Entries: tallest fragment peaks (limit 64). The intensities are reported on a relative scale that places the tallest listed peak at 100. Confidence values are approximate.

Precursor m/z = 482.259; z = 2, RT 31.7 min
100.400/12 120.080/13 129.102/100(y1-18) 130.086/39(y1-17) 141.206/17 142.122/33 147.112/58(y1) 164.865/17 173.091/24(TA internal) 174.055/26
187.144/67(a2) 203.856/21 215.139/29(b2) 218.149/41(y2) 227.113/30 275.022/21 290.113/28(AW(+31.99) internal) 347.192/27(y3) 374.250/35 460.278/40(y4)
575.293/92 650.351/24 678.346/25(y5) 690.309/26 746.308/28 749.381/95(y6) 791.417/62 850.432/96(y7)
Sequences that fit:
1. LTAW(+31.99)LEAK 90%
Monoisotopic mass: 962.5073 Da
Explained intensity: 59%
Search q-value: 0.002
Protein match: Small ribosomal subunit protein bS16 (rpsP, A5FKD9)
Position in protein: 103-110
Order not fixed by the main ion series: none

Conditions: The biological material was derived from Flavobacterium johnsoniae UW101. Conditions of this sample: strain: UW101; extract: SDS-PAGE gel bands, trypsin digest. Protein digestion was performed with trypsin. The data come from Orbitrap Fusion Lumos.